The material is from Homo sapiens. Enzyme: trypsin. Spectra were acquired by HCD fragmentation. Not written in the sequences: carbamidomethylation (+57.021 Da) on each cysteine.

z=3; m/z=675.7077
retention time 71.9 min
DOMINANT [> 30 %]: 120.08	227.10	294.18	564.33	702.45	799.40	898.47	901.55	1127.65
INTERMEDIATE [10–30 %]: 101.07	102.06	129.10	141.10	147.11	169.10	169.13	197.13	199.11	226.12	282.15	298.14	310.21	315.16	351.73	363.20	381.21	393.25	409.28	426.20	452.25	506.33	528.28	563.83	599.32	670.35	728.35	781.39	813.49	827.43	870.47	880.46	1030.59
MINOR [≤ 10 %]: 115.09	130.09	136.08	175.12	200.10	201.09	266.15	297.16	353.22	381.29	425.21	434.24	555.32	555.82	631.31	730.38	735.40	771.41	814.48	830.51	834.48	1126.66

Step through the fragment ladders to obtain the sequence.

The precursor ion at m/z 675.7077 carries charge 3+, so its neutral mass is 2024.101 Da.

y ions: C-terminus first, starting mass water plus a proton (19.018):
y1 147.11: +128.09 = K
y2 294.18: +147.07 = F
y3 393.25: +99.07 = V
y4 506.33: +113.08 = L/I
y6 702.45: +196.12 = a gap (could be P + V, in either order)
y7 830.51: +128.06 = Q
y8 901.55: +71.04 = A
y9 1030.59: +129.04 = a mass that would fit E
y10 1127.65: +97.06 = P
From: last y ion; to: whole peptide (MH+); difference: 897.46 = an unassigned stretch

Take a proton (1.007) as the start and read the b series from the N-terminus:
b2 169.10: +168.09 = a gap (could be A + P, in either order)
b3 266.15: +97.05 = P
b5 452.25: +186.10 = a gap (could be S + V, in either order)
b6 599.32: +147.07 = F
b7 670.35: +71.03 = A
b8 799.40: +129.05 = E
b9 898.47: +99.07 = V

That gives [168.09 Da]P[186.10 Da]FAEVP[129.04 Da]AQ[196.12 Da]LVFK; these steps do not settle the rest. I and L are not distinguished.

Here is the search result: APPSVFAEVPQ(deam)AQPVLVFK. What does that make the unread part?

The gap of 168.09 is AP, calculated 168.090.
The gap of 186.10 is SV, calculated 186.100.
The gap of 129.04 is Q(deam), calculated 129.043.
The gap of 196.12 is PV, calculated 196.121.
Whole peptide: calculated 2024.098 Da, measured 2024.101.

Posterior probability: 0.99
Annotation: 702.45 y(6) | 227.10 int. PQ(deam) | 799.40 b(8) | 564.33 y(10)^2+ | 1127.65 y(10) | 898.47 b(9) | 901.55 y(8) | 120.08 immonium F | 294.18 y(2) | 426.20 int. PQ(deam)AQ | 199.11 int. PQ(deam)-CO | 599.32 b(6) | 381.21 int. PPSV | 129.10 y(1)-H2O | 310.21 int. PVL | 141.10 a(2) | 298.14 int. PQ(deam)A | 169.10 b(2) | 226.12 int. QP | 197.13 y(3)^2+ | 147.11 y(1) | 393.25 y(3) | 670.35 b(7) | 409.28 int. PVLV | 102.06 immonium E | 506.33 y(4) | 1030.59 y(9) | 101.07 immonium Q | 781.39 b(8)-H2O | 282.15 int. PPS | 528.28 int. PPSVF | 452.25 b(5) | 880.46 b(9)-H2O | 351.73 y(6)^2+ | 870.47 a(9) | 434.24 b(5)-H2O | 130.09 y(1)-NH3 | 200.10 int. AQ | 631.31 int. PSVFAE | 830.51 y(7) | 201.09 int. AE | 297.16 int. AQP | 266.15 b(3)